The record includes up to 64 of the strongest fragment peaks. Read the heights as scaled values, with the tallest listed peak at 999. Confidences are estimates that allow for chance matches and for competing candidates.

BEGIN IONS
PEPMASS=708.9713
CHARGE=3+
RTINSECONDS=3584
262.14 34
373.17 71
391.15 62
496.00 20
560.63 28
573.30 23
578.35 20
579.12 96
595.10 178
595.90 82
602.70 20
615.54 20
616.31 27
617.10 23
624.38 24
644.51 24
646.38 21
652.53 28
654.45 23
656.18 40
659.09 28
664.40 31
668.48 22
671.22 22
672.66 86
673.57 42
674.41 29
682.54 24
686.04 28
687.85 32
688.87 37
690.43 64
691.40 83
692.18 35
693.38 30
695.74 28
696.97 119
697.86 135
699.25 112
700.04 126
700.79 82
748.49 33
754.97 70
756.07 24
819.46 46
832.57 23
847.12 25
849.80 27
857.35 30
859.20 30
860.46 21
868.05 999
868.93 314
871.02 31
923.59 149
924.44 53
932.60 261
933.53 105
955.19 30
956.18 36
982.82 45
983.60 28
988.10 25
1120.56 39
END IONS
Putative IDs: {"C(+57.02)TEPENFQYHC(+57.02)LENQR": "90%"}
Chemical formula: C88H129N27O31S2
Error: +6.2 ppm
Share of listed intensity explained: 42%
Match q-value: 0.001
Identified fragments: {"b2": 262.14, "b3-H2O": 373.17, "b3": 391.15, "y13+++": 579.12, "y9++": 624.38, "y10++": 697.86, "y11++": 754.97, "y13++": 868.05, "y14-H2O++": 923.59, "y14++": 932.60}

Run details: The sample was prepared from Magallana gigas. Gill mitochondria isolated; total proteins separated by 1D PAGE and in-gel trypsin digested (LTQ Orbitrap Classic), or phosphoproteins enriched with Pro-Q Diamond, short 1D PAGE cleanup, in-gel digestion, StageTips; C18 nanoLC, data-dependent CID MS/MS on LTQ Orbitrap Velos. The sample: material: gill mitochondria; extract: phosphoprotein-enriched mitochondrial proteins. Protease for the digest: trypsin. Fragmentation mode: CID. The fragment scans are low resolution (about ±0.5 m/z).